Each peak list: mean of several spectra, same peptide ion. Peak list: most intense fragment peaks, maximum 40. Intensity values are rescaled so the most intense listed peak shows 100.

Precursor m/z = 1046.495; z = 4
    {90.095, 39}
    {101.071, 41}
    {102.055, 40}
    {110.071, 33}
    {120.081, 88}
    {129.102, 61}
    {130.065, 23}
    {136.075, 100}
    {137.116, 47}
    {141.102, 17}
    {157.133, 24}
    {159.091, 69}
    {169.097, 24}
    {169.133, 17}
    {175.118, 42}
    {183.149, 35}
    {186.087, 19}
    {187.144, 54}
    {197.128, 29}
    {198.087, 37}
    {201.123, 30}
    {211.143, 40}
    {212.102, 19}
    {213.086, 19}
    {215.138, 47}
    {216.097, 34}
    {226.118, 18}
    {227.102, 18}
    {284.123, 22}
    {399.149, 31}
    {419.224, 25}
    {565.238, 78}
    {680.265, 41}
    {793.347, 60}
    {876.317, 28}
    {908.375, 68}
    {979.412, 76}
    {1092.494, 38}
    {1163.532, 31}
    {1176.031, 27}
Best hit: C(pyrocam)FENDNIIHVSGKVNPADDIEVINTELALADLDTC(cam)ER, 90%
Modifications: cyclised carbamidomethylation on C1 and carbamidomethylation on C35 | Intensity explained: 44% | Protein match: Ribosome-binding ATPase YchF (ychF, P0ABU2) | Protein positions: 106-142 | Taxon: Escherichia coli
Matched peaks: 102.055: imm(E), 110.071: imm(H), 120.081: imm(F), 175.118: y1, 284.123: internal-PAD, 399.149: internal-PADD, 565.238: y4, 680.265: y5, 793.347: y6, 876.317: b7, 908.375: y7, 979.412: y8, 1092.494: y9, 1163.532: y10, 1176.031: b21²⁺

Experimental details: The biological source of the sample is Escherichia coli. Fragmentation used: HCD.